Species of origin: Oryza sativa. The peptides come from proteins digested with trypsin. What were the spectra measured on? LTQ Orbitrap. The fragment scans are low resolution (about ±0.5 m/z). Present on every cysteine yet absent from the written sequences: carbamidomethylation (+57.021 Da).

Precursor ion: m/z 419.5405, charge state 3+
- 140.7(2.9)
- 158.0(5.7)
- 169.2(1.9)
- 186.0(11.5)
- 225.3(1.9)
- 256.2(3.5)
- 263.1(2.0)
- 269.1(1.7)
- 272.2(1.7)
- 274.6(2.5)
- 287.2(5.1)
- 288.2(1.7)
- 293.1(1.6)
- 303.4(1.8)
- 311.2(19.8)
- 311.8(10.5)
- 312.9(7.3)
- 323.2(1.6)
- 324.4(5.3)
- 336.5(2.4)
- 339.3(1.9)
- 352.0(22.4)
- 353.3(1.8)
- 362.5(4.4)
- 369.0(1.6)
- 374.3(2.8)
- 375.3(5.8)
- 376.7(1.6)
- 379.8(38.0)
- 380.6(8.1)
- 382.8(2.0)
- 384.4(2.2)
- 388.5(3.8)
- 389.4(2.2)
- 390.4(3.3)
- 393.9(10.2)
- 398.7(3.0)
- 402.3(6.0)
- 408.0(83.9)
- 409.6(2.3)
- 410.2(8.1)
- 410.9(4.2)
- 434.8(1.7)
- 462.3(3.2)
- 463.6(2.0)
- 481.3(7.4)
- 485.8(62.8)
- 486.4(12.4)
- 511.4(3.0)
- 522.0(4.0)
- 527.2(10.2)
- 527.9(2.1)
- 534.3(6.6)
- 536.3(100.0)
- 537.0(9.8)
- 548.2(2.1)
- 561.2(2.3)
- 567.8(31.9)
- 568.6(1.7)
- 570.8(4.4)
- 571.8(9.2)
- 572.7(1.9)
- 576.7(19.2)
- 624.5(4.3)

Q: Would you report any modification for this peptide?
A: Negative.

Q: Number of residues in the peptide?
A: It has 11 residues.

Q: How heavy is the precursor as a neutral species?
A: 1255.600 Da, calculated as (m/z − 1.00728) × 3.

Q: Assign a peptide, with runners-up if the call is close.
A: {"NATPDSHYVPR": "99%"}

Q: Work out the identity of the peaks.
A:
536.3	y9^2+
485.8	y8^2+
379.8	y6^2+
186.0	b2
571.8	y10^2+
534.3	y4
287.2	b3

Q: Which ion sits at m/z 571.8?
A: m/z 571.8 corresponds to y10^2+, i.e. the last 10 residues (ATPDSHYVPR), charge 2+.